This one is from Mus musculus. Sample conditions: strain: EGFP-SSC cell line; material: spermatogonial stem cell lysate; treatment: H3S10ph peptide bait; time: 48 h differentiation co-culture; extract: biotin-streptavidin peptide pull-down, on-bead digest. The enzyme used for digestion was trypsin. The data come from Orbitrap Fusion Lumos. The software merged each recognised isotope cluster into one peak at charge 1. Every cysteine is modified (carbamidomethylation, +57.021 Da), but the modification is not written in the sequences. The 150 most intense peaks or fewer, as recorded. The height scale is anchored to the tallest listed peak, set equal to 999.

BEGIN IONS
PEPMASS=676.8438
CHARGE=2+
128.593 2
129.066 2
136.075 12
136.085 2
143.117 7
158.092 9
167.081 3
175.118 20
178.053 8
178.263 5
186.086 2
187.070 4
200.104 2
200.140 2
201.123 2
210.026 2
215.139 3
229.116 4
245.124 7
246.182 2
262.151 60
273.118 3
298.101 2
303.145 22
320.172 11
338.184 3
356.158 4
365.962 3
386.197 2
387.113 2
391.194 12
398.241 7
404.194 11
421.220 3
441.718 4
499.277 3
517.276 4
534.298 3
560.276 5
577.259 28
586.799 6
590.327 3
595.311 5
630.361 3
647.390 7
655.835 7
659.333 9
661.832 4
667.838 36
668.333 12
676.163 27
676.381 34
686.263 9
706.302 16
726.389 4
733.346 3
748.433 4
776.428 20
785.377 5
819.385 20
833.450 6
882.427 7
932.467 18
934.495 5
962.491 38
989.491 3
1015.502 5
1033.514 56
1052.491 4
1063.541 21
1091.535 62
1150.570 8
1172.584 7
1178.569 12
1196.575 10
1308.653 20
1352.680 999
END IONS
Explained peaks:
precursor	1352.68
b9	1091.54
y2	262.15
y9	1033.51
b8	962.49
precursor-H2O^2	667.84
y5	577.26
b2-NH3	303.15
a9	1063.54
y7	819.39
b6	776.43
y1	175.12
y8	932.47
y6	706.30
imm Y	136.08
y3	391.19
b10	1178.57
b2	320.17
b3-NH3	404.19
y1-NH3	158.09
a10	1150.57
y2-NH3	245.12
y10-NH3	1172.58
b5	647.39
y10-NH3^2	586.80
b7	833.45
y10^2	595.31
y9-H2O	1015.50
a8	934.50
a6	748.43
b4-NH3	517.28
b4	534.30
b3	421.22
b5-NH3	630.36
First choice: YRTLLEGEESR (0.99)
Elemental formula: C57H93N17O21
Monoisotopic mass: 1351.6732 Da
Intensity explained: 86%
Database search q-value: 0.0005
Protein: Keratin, type II cytoskeletal 1 (KRT1, P04264)
Organism: Homo sapiens
Neutral mass: 1351.673 Da